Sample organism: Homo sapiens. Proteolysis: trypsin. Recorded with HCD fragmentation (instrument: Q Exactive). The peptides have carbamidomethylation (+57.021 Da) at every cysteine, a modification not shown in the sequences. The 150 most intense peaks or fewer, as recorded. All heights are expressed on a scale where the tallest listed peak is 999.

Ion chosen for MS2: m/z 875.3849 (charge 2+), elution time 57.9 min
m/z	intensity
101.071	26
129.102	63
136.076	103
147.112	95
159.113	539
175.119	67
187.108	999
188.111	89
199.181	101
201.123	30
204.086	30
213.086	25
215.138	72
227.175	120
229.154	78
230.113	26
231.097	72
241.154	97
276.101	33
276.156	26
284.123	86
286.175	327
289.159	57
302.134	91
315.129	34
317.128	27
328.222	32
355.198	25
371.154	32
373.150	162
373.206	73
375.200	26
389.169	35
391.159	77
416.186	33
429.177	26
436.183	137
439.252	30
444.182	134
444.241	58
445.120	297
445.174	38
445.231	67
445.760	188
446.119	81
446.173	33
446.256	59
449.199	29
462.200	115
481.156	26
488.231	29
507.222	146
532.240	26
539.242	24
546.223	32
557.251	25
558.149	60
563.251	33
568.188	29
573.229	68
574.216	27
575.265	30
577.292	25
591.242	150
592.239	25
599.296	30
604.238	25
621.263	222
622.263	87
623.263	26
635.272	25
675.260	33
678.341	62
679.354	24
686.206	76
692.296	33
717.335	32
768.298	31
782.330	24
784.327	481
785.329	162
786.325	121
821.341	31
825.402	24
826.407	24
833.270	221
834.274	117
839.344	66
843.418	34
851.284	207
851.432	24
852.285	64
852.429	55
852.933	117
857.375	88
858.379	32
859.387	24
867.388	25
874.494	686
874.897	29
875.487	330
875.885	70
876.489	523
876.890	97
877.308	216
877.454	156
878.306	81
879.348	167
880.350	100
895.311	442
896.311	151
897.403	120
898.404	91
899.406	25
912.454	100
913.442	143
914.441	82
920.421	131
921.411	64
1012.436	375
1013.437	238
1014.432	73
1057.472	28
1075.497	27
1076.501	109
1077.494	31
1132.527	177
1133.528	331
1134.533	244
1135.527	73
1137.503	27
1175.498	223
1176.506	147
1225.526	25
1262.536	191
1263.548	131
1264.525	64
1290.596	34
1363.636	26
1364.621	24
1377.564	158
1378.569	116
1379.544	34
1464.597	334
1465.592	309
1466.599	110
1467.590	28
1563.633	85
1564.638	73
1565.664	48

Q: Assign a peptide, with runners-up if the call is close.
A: {"SVVSDSYDIYNACEK": "very strong"}

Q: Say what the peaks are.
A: 147.112 -> y_1; 276.156 -> y_2; 436.183 -> y_3; 507.222 -> y_4; 621.263 -> y_5; 784.327 -> y_6; 897.403 -> y_7; 1012.436 -> y_8; 1175.498 -> y_9; 1262.536 -> y_10; 1377.564 -> y_11; 1464.597 -> y_12; 782.330 -> y_13 2+; 187.108 -> b_2; 286.175 -> b_3; 373.206 -> b_4; 488.231 -> b_5; 575.265 -> b_6; 129.102 -> y_1-H2O; 604.238 -> y_5-NH3; 355.198 -> b_4-H2O; 557.251 -> b_6-H2O; 1225.526 -> b_11-H2O; 159.113 -> a_2; 284.123 -> internal VSD-H2O; 302.134 -> internal VSD; 481.156 -> internal DSYD; 136.076 -> Y immonium; 188.111 -> b_2 M+1; 622.263 -> y_5 M+1; 623.263 -> y_5 M+2; 785.329 -> y_6 M+1; 786.325 -> y_6 M+2; 898.404 -> y_7 M+1; 899.406 -> y_7 M+2; 1013.437 -> y_8 M+1; 1014.432 -> y_8 M+2; 1176.506 -> y_9 M+1; 1263.548 -> y_10 M+1; 1378.569 -> y_11 M+1; 1465.592 -> y_12 M+1; 1466.599 -> y_12 M+2; 1467.590 -> y_12 M+3

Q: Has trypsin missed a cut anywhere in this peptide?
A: None were missed.

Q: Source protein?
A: Nicotinamide phosphoribosyltransferase (NAMPT, P43490), residues 275 to 289.